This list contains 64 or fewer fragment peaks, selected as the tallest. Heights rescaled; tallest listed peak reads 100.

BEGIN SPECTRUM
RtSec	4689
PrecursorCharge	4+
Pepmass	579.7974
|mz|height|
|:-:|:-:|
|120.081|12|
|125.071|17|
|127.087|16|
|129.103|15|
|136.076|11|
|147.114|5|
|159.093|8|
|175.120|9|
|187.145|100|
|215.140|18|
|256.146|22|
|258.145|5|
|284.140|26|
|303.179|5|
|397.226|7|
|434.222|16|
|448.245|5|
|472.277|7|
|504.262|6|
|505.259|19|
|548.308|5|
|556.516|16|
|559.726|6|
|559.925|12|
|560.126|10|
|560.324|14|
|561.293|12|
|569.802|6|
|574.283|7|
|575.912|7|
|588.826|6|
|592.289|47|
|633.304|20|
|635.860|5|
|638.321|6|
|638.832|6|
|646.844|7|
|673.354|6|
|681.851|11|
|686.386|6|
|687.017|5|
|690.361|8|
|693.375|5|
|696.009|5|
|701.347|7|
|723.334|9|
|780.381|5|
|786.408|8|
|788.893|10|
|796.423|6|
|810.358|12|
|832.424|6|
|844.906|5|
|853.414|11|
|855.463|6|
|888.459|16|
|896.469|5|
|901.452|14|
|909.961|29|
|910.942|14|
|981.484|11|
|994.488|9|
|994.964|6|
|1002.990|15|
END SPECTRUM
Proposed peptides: {"TIPWLENRVPEK(carb)SMSAMQR": "85%"}
Mods: carbamylation on K12
Molecular formula: C99H162N30O30S2
Theoretical neutral mass: 2315.1515 Da
Backbone bonds with an ion: 13 of 18
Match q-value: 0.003
Protein: Alpha-actinin-3 (ACTN3, A0A6J0V847)
Protein positions: 302-320
Measured neutral mass: 2315.160 Da
Residues the ladder does not order: T1-I2, N7-E11
Peak identities:
| m/z | ion |
|---|---|
| 187.145 | a2 |
| 592.289 | y5 |
| 909.961 | y15++ |
| 284.140 | PW internal |
| 256.146 | PW-CO internal |
| 505.259 | y4 |
| 215.140 | b2 |
| 434.222 | y3 |
| 1002.990 | y16++ |
| 901.452 | y15-NH3++ |
| 810.358 | y7 |
| 981.484 | y8 |
| 853.414 | y14++ |
| 788.893 | y13++ |
| 723.334 | y6 |
| 994.488 | y16-NH3++ |
| 175.120 | y1 |
| 159.093 | Imm-W |
| 701.347 | y17+++ |
| 397.226 | IPW internal |
| 574.283 | y5-H2O |
| 303.179 | y2 |
| 844.906 | y14-NH3++ |
| 780.381 | y13-NH3++ |

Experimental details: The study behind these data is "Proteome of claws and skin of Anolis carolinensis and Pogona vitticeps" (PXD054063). Species in the dataset: Anolis carolinensis and Pogona vitticeps. Conditions of this sample: material: back skin. Enzymatic digestion was performed using trypsin. Measured on Orbitrap Exploris 480 (HCD).